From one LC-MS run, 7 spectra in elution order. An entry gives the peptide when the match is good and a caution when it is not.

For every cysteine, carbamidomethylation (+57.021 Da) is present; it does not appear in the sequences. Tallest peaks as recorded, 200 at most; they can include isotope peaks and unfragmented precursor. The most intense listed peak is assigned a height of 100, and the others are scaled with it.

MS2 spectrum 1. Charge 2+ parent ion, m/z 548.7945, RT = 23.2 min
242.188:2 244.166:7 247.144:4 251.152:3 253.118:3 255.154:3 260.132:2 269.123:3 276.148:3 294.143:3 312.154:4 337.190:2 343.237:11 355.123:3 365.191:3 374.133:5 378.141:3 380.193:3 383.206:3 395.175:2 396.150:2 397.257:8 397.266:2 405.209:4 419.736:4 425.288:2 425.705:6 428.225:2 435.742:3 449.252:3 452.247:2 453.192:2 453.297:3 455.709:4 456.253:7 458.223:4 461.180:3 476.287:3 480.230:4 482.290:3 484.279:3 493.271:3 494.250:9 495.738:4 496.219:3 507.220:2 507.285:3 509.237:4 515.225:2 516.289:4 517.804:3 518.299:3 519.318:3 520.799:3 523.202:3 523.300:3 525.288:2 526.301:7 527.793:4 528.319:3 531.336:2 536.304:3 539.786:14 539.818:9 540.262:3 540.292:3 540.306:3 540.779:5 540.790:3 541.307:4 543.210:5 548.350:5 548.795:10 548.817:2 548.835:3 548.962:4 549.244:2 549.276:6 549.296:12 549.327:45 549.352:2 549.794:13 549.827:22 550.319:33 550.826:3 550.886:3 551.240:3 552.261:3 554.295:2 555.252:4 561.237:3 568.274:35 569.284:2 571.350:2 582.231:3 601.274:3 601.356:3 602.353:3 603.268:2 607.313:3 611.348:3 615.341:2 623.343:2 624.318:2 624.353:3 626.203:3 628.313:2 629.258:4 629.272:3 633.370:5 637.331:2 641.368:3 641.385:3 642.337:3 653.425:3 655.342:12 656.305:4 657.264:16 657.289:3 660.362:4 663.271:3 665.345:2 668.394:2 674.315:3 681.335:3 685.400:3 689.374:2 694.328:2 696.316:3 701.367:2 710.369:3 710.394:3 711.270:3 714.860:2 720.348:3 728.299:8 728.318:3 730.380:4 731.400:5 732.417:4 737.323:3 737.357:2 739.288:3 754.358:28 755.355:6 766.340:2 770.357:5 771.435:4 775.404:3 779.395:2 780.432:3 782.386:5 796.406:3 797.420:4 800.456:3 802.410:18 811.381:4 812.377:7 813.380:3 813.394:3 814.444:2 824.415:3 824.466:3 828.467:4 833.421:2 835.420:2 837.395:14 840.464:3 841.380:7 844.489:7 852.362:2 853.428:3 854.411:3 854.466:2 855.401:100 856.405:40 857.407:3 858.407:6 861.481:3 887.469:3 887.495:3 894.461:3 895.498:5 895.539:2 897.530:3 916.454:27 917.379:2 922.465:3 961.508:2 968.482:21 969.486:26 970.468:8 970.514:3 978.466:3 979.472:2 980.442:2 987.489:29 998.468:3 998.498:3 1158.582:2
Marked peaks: 855.401 is y6 | 856.405 is y6 M+1 | 568.274 is y4 | 754.358 is y5 | 969.486 is y7 M+1 | 968.482 is y7 | 837.395 is y6-H2O | 539.786 is parent-H2O²⁺ | 343.237 is b3 | 548.795 is parent²⁺ | 755.355 is y5 M+1 | 405.209 is y3 | 922.465 is b7 | 540.790 is parent-H2O²⁺ M+2 | 857.407 is y6 M+2 | 775.404 is b6-H2O | 551.240 is y4-NH3 | 737.323 is y5-NH3 | 540.292 is parent-H2O²⁺ M+1 | 242.188 is b2
Sequence: KLTWYTER
Posterior probability: 0.90
Also possible: none in contention

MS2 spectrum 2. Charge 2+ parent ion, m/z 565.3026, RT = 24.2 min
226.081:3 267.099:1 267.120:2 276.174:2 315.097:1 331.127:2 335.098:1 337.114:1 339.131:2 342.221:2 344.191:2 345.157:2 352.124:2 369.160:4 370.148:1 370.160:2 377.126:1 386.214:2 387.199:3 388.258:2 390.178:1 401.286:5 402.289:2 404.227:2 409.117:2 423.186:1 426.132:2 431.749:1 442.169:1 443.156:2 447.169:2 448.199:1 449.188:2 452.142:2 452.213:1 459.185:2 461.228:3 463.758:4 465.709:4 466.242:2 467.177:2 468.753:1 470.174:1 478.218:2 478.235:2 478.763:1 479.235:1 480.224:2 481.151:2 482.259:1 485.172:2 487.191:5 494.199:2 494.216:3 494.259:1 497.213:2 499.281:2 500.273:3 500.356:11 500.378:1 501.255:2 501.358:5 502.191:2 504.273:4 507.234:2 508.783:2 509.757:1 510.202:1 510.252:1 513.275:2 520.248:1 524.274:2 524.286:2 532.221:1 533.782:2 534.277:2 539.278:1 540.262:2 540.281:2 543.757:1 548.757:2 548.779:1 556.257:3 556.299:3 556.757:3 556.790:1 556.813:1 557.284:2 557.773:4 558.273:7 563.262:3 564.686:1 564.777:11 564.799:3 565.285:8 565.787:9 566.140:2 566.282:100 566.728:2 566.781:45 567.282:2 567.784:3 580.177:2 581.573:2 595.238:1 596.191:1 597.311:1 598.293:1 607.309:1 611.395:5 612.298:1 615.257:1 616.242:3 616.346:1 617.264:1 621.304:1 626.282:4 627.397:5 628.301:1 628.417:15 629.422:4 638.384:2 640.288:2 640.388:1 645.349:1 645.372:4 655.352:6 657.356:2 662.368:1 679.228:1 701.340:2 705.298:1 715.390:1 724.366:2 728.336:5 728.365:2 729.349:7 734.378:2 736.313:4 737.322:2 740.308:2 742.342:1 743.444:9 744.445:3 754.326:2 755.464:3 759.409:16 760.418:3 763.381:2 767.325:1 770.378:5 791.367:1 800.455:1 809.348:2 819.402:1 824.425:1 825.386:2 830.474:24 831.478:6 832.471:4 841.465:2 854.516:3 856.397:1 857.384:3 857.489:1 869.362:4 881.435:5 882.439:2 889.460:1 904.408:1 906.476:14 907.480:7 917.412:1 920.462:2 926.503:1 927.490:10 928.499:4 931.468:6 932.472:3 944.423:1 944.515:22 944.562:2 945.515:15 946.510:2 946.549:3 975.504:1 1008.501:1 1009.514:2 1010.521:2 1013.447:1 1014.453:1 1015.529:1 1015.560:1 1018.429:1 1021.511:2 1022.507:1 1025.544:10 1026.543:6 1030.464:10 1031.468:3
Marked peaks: 830.474 is y7 | 944.515 is y8 | 945.515 is y8 M+1 | 628.417 is y5 | 500.356 is y4 | 927.490 is y8-NH3 | 743.444 is y6 | 831.478 is y7 M+1 | 501.358 is y4 M+1 | 401.286 is y3 | 611.395 is y5-NH3 | 629.422 is y5 M+1 | 463.758 is y8-H2O²⁺ | 928.499 is y8-NH3 M+1 | 556.299 is parent-H2O²⁺ | 744.445 is y6 M+1 | 485.172 is b5-NH3 | 946.510 is y8 M+2 | 402.289 is y3 M+1 | 502.191 is b5 | 825.386 is b8-NH3 | 499.281 is y9-H2O²⁺ | 331.127 is SDQ internal | 1015.560 is y9 | 556.790 is parent-NH3²⁺ | 926.503 is y8-H2O
Sequence: NANSDQVLLR
Posterior probability: 0.98
Also possible: none in contention

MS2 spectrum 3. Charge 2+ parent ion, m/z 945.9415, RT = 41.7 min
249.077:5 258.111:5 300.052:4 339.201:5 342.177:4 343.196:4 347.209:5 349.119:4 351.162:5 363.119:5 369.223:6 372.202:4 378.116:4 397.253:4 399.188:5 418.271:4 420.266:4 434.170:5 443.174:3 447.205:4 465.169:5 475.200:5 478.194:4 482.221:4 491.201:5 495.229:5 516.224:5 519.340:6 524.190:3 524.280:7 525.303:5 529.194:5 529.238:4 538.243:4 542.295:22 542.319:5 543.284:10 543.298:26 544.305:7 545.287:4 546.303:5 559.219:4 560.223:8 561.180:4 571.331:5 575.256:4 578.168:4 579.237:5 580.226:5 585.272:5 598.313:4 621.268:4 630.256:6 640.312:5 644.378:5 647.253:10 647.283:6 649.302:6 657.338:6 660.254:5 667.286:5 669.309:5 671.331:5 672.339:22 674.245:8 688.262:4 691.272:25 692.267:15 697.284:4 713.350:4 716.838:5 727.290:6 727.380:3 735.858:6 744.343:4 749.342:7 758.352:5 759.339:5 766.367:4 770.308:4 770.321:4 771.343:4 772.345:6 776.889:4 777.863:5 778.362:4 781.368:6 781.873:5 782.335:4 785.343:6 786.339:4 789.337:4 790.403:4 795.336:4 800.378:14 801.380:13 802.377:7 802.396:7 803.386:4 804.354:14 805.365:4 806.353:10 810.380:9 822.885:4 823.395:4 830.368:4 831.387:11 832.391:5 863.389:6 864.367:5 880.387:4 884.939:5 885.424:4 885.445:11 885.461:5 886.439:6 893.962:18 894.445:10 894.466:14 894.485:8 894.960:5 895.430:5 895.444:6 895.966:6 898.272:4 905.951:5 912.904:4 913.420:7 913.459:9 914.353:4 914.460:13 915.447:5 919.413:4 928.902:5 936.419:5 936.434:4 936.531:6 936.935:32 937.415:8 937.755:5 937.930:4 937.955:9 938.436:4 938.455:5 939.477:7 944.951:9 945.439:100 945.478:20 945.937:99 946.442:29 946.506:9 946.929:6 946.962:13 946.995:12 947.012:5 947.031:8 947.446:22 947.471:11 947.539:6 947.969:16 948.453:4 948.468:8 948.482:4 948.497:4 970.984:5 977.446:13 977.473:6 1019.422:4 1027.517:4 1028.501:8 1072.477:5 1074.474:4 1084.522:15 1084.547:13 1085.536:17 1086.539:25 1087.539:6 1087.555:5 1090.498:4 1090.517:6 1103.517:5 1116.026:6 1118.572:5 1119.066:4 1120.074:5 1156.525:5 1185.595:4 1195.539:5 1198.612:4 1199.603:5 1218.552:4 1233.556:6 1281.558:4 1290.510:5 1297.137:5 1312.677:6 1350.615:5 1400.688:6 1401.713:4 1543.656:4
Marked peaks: no assignments
Sequence: unassigned

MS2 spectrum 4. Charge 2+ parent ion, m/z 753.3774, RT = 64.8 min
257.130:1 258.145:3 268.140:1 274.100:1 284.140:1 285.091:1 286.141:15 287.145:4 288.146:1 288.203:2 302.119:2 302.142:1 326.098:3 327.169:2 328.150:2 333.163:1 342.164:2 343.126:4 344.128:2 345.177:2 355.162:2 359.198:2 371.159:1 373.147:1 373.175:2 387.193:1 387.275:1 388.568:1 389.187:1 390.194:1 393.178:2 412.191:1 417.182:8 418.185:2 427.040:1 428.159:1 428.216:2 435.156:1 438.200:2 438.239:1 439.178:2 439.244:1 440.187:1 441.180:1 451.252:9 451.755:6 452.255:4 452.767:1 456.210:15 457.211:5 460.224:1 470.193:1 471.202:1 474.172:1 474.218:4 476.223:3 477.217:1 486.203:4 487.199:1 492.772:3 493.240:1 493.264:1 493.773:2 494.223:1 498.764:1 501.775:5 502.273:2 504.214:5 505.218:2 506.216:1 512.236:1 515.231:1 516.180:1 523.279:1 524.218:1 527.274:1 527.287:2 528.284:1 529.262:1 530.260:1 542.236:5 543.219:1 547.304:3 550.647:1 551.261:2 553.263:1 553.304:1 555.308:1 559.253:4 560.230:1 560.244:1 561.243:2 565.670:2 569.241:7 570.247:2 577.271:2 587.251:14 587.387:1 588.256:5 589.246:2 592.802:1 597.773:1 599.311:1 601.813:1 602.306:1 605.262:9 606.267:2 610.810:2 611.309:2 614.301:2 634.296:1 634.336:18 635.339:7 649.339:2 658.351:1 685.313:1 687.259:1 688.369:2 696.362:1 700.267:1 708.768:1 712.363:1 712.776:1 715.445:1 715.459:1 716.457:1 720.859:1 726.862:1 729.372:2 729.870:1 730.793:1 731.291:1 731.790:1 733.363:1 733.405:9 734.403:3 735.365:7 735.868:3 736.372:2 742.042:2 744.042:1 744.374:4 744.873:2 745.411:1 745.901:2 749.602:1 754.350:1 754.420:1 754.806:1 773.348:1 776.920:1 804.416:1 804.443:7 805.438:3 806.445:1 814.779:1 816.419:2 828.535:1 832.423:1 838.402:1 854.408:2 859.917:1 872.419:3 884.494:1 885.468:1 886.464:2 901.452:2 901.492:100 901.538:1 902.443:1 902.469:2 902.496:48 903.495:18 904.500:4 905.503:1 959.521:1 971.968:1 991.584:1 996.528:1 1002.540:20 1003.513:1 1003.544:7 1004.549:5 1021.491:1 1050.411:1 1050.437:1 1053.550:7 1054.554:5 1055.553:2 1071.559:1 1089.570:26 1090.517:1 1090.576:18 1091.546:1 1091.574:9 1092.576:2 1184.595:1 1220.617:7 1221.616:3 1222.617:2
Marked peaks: no assignments
Sequence: no reliable match

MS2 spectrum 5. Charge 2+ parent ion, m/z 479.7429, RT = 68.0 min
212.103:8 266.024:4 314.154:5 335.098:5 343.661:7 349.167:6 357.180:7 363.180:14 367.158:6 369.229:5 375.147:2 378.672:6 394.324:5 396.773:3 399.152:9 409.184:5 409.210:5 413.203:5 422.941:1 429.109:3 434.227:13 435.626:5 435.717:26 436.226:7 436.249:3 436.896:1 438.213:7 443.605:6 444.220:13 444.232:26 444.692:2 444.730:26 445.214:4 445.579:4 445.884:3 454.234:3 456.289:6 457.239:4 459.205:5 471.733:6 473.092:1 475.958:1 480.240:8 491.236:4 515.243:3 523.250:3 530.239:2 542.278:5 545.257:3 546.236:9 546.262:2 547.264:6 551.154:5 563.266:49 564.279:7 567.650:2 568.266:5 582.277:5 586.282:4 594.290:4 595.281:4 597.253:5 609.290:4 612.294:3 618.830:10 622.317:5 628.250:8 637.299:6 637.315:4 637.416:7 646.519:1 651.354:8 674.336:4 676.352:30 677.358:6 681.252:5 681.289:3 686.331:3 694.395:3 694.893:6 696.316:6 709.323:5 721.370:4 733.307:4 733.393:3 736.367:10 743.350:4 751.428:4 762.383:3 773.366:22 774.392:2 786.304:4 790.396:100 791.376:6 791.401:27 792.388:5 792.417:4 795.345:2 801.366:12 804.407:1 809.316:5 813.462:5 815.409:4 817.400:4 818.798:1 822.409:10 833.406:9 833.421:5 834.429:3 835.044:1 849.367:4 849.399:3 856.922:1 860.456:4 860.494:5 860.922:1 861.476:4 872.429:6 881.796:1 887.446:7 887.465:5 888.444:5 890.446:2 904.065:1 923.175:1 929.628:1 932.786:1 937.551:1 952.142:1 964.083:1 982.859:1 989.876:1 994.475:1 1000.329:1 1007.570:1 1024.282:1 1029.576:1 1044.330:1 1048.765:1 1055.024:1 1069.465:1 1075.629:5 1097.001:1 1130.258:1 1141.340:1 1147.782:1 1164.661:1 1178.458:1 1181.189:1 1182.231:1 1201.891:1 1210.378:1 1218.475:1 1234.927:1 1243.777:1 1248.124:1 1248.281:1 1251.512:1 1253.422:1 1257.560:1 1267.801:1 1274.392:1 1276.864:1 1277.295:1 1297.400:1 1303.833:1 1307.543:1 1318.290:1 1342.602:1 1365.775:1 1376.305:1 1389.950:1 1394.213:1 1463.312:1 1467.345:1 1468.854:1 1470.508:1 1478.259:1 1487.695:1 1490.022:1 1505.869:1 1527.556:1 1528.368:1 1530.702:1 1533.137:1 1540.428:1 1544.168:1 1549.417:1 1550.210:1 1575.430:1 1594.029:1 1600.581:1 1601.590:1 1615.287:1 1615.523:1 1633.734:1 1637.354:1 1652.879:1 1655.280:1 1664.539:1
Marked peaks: no assignments
Sequence: none found

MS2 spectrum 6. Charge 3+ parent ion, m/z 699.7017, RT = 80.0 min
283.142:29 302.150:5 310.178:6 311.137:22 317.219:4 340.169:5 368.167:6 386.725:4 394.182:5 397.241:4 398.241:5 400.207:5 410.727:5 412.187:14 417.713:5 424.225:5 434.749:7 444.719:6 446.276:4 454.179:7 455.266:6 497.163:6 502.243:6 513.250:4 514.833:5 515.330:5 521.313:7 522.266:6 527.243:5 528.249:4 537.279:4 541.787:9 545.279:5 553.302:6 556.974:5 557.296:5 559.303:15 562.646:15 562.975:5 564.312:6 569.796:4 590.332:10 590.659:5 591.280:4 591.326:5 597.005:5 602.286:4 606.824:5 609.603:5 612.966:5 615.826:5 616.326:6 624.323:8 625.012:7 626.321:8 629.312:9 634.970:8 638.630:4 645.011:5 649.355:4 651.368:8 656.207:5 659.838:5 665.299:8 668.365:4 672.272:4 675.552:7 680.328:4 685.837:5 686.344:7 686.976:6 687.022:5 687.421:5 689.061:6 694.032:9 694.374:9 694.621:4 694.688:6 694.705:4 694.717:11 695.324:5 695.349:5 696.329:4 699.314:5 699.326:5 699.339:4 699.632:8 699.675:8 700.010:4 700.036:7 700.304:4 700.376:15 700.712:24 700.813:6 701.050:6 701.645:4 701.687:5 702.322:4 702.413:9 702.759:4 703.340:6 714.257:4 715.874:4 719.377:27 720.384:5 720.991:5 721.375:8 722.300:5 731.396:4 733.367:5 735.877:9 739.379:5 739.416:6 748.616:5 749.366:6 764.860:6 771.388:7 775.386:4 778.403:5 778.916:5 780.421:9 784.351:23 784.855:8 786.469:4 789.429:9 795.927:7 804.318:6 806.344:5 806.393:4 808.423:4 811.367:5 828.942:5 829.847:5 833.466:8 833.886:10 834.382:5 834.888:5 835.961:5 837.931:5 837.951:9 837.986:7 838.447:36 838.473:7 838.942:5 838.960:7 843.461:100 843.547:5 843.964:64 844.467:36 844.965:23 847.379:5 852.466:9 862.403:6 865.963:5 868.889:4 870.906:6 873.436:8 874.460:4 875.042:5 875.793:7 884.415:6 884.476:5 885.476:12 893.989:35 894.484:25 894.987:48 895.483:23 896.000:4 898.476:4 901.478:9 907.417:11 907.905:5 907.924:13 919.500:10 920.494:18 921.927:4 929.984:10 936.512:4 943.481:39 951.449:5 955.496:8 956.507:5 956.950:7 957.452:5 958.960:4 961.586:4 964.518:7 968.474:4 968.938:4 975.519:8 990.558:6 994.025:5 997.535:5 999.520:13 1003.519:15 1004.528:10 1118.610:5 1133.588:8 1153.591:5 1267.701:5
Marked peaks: 843.461 is y15²⁺ | 843.964 is y15²⁺ M+1 | 894.987 is y16²⁺ M+2 | 844.467 is y15²⁺ M+2 | 893.989 is y16²⁺ | 283.142 is a2 | 719.377 is y6 | 894.484 is y16²⁺ M+1 | 895.483 is y16²⁺ M+3 | 844.965 is y15²⁺ M+3 | 311.137 is b2 | 562.646 is y15³⁺ | 412.187 is b3 | 885.476 is y16-NH3²⁺ | 590.332 is y5 | 919.500 is y8 | 694.032 is parent-NH3³⁺ | 901.478 is y8-H2O | 1133.588 is y10 | 975.519 is y17²⁺ | 624.323 is b11-H2O²⁺ | 964.518 is b8 | 424.225 is b7-H2O²⁺ | 720.384 is y6 M+1 | 394.182 is b3-H2O | 668.365 is PIDKVD internal | 317.219 is y3
Sequence: FYTPIDKVDVSIEICGLK
Posterior probability: 0.90
Also possible: none in contention

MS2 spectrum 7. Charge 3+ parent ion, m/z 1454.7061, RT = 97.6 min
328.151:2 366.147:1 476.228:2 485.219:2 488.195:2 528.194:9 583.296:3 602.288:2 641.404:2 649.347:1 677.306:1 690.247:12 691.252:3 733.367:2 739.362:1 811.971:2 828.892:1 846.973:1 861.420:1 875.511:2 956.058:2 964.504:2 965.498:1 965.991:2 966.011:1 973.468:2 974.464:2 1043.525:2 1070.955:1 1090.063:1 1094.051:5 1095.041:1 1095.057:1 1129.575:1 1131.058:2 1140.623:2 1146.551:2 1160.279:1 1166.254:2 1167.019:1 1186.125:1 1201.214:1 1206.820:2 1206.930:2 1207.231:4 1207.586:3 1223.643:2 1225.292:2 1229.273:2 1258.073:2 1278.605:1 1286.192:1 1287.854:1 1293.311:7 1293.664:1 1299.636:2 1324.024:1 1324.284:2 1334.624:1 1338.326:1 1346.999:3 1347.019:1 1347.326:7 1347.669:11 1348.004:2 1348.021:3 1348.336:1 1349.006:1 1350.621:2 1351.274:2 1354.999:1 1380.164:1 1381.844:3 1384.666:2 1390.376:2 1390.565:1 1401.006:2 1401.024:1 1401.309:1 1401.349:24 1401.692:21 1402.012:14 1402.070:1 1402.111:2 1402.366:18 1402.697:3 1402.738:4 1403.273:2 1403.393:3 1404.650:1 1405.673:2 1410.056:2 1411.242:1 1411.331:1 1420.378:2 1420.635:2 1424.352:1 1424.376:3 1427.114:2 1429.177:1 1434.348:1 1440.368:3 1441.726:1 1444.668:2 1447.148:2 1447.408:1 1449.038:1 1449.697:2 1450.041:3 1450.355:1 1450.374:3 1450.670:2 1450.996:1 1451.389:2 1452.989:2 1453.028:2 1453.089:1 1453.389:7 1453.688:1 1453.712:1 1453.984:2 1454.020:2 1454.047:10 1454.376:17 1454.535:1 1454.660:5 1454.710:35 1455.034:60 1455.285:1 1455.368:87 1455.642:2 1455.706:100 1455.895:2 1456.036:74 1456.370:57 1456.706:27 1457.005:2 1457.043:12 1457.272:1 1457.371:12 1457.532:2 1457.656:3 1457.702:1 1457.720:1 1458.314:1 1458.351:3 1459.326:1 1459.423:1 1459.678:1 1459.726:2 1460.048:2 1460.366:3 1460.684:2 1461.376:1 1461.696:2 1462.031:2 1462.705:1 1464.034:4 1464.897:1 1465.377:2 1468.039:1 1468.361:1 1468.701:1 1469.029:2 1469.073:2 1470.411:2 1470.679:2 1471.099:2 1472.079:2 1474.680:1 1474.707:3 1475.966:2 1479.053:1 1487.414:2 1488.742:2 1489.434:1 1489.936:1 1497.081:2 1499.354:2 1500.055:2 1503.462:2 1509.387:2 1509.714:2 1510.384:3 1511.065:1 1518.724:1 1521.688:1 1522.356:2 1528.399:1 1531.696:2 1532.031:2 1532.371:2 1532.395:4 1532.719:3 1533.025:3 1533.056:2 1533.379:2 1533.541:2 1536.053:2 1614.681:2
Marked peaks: no assignments
Sequence: not identified

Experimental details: The material is from Adineta vaga. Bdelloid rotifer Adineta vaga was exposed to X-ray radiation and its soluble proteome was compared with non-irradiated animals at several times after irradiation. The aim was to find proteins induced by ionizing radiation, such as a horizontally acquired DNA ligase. Sample details: material: whole animal soluble protein extract. Digested with trypsin. MS used: timsTOF Pro.